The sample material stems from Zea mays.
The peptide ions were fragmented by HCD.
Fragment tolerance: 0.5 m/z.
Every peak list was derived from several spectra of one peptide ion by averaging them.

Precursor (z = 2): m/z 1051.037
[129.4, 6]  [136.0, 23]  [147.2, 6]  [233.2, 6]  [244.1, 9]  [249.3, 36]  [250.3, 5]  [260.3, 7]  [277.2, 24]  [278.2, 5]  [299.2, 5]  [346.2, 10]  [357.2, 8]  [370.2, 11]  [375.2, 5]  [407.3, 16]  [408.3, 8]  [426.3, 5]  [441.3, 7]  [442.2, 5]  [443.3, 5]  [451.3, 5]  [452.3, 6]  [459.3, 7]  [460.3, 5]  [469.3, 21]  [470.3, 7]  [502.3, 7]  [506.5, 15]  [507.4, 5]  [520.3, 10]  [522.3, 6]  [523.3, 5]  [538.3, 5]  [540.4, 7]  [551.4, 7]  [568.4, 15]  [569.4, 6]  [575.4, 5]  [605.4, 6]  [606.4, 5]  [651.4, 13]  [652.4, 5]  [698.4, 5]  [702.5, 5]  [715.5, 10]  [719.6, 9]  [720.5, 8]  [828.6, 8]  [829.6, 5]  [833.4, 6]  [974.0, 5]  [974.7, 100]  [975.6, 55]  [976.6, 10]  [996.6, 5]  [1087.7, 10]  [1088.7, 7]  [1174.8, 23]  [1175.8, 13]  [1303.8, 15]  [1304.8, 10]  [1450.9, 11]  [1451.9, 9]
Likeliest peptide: YIAGDMFESIPSANVVFLK - firm, 99%
Molecular formula: C98H149N21O28S; Explained intensity: 58%; Bonds covered: 13 of 18
Identified fragments: 147.2 y1; 260.3 y2; 407.3 y3; 506.5 y4; 605.4 y5; 719.6 y6; 974.7 y9; 1087.7 y10; 1174.8 y11; 1303.8 y12; 1450.9 y13; 277.2 b2; 520.3 b5; 651.4 b6; 702.5 y6-NH3; 502.3 b5-H2O; 996.6 b9-H2O; 249.3 a2; 507.4 y4 iso1; 975.6 y9 iso1; 1088.7 y10 iso1; 1175.8 y11 iso1; 1304.8 y12 iso1; 1451.9 y13 iso1